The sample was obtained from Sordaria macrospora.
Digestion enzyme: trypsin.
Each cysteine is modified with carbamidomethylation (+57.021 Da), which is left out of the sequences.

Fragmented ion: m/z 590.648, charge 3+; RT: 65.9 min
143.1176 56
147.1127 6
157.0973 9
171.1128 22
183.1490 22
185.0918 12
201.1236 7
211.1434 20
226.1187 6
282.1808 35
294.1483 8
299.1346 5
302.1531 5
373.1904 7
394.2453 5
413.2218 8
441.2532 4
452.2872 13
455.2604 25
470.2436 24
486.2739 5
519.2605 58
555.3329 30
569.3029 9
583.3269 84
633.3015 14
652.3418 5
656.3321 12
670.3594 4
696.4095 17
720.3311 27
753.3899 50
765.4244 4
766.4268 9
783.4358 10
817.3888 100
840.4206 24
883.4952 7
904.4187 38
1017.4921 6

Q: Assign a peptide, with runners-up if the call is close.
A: AVPLAMGLISPSNPQM[+15.9949]K
Confidence: 0.98

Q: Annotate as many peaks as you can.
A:
143.12: a(2)
147.11: y(1)
157.10: int. SP-CO
171.11: b(2)
183.15: int. PL-CO
185.09: int. SP
201.12: int. IS
211.14: int. PL
226.12: int. PQ
282.18: int. PLA
294.15: y(2)
299.13: int. PSN
302.15: int. MGL
373.19: int. LAMG
413.22: int. PLAM
452.29: b(5)
455.26: y(4)-CH4SO
470.24: int. PLAMG
519.26: y(4)
555.33: a(6)
569.30: y(5)-CH4SO
583.33: b(6)
633.30: y(5)
656.33: y(6)-CH4SO
720.33: y(6)
753.39: y(7)-CH4SO
817.39: y(7)
840.42: y(8)-CH4SO
904.42: y(8)

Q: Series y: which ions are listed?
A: y1, y2, y4, y5, y6, y7 and y8.